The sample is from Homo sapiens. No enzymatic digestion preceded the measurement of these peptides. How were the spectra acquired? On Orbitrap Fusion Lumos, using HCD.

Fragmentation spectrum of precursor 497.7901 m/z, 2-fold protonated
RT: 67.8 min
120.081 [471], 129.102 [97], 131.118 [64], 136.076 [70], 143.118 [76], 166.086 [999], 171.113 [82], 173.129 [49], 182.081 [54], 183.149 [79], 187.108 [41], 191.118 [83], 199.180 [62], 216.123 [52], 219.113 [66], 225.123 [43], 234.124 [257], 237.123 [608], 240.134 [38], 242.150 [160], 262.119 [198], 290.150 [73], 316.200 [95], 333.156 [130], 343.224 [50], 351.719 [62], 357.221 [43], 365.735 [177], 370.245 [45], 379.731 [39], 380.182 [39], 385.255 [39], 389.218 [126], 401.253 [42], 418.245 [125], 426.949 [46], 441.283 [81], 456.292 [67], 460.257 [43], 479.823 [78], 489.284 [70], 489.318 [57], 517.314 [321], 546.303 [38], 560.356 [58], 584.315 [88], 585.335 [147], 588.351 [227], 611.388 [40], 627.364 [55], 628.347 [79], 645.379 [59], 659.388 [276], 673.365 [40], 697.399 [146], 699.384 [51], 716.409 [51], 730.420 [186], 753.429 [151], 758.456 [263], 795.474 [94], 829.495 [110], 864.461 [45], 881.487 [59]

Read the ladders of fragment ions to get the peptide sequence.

The neutral mass calculated from the precursor m/z 497.7901 and charge 2+ is 993.566 Da.

y series from the C-terminal end, starting value H2O + H+ (19.018):
y1 166.086: +147.068 = F
y2 237.123: +71.037 = A
y ion 753.429: +516.306 = an open gap
y ion 881.487: +128.058 = Q
Whole peptide (MH+) minus the last y ion: 113.09 = L/I

Take a proton (1.007) as the start and read the b series from the N-terminus:
b2 242.150: +241.143 = a gap (could be L/I + Q, in either order)
b3 370.245: +128.095 = K
b4 441.283: +71.038 = A
b5 588.351: +147.068 = F
b6 659.388: +71.037 = A
b7 758.456: +99.068 = V
b8 829.495: +71.039 = A
Beyond the last b ion, up to the whole peptide (MH+, less water): 147.07 = F

The peptide matched here is IQKAFAVAF; its mass is calculated as 993.565 Da. The mass differences alone cannot distinguish L from I.

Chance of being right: 0.99
Fragment annotation: 166.086: y1, 237.123: y2, 753.429: y7, 881.487: y8, 242.150: b2, 370.245: b3, 441.283: b4, 588.351: b5, 659.388: b6, 758.456: b7, 379.731: b7^2, 829.495: b8, 219.113: y2-18, 389.218: y4-18, 864.461: y8-17, 225.123: b2-17, 560.356: a5, 143.118: internal-AV-28, 171.113: internal-AV, 290.150: internal-AFA, 418.245: internal-KAFA, 120.081: Imm-F